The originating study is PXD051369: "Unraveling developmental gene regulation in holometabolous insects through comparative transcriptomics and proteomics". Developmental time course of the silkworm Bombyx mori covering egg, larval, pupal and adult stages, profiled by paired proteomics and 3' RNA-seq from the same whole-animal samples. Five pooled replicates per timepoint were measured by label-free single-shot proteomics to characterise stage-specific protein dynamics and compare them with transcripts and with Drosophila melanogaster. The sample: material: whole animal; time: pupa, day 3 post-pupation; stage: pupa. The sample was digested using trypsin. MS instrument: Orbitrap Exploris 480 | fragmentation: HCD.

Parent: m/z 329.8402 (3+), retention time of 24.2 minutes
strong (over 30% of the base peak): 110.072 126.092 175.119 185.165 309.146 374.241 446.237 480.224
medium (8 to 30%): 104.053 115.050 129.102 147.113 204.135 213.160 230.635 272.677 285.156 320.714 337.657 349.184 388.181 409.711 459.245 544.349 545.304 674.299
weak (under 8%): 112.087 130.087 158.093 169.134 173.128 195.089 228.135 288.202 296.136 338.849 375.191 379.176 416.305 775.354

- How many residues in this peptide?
  9 residues.

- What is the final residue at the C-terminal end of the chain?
  Arginine (R)

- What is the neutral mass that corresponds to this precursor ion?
  Multiplying (m/z − 1.00728) by 3 gives a neutral mass of 986.499 Da.

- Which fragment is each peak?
  175.119 -> y1 +R, 349.184 -> y3 +SS, 480.224 -> y4 +M, 309.146 -> y5^2 +H, 337.657 -> y6^2 +G, 775.354 -> y7 +T, 388.181 -> y7^2, 213.160 -> b2 +LV, 158.093 -> y1-NH3, 379.176 -> y7-H2O^2, 185.165 -> a2, 195.089 -> int. GH, 296.136 -> int. TGH, 104.053 -> immonium M, 110.072 -> immonium H, 112.087 -> immonium R-NH3

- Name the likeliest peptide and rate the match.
  - LVTGHMSSR | firm

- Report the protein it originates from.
  Protein FAM98A (A0A8R2R9G0), residues 88 to 96.

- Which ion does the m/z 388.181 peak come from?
  m/z 388.181: y7^2, the last 7 residues (TGHMSSR), charge 2+.

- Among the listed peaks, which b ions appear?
  b2.

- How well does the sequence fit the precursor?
  Referenced to the computed m/z of 329.8395, the error is +2.0 ppm.